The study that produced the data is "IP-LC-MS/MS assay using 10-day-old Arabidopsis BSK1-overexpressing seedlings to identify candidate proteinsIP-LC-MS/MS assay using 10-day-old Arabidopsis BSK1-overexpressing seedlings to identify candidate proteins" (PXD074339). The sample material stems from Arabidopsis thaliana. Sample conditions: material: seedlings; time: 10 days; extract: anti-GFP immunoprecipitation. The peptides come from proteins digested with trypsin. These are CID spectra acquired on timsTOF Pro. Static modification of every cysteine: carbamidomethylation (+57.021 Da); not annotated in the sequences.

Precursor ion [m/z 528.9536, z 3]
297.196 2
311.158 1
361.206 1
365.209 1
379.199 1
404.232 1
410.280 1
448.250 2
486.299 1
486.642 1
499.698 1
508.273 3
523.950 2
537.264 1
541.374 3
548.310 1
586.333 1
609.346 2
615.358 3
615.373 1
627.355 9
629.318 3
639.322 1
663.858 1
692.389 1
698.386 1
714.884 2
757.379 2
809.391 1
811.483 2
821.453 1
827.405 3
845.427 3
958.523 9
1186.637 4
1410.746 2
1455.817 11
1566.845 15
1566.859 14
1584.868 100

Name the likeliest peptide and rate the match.
EIRLDIAQERGER
Conf.: high

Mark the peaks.
precursor	1584.868
y12	1455.817
b5	627.355
y8	958.523
y10	1186.637
y5-17	629.318
y7	845.427
y7-18	827.405
b5-18	609.346
y11^3+	448.250
b12	1410.746
b7	811.483
y6-17	757.379
y9^2+	537.264